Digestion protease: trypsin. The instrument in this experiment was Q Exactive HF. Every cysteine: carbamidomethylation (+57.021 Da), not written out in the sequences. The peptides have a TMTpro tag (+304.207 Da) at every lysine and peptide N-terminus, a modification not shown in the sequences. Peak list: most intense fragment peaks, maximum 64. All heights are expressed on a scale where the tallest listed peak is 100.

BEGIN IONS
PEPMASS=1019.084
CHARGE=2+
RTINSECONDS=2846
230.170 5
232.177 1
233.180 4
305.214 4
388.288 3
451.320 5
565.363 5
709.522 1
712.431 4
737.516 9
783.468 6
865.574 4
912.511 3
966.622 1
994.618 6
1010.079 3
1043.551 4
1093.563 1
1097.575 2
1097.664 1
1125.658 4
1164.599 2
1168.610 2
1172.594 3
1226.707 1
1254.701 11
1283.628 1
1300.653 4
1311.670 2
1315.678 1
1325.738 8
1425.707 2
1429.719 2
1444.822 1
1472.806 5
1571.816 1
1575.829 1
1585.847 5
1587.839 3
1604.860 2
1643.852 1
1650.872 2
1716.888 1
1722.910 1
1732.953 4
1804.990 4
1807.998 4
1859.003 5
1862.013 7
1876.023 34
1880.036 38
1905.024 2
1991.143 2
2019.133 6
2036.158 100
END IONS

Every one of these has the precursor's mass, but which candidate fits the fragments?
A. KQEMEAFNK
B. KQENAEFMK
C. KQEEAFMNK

A

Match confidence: 99%
Peak identities:
  451.320 y1
  565.363 y2
  712.431 y3
  783.468 y4
  912.511 y5
  1043.551 y6
  1172.594 y7
  1300.653 y8
  737.516 b1
  865.574 b2
  994.618 b3
  1125.658 b4
  1254.701 b5
  1325.738 b6
  1472.806 b7
  1283.628 y8-NH3
  709.522 a1
  966.622 a3
  1097.664 a4
  1226.707 a5
  1010.079 p-H2O^2+
  305.214 cleaved tag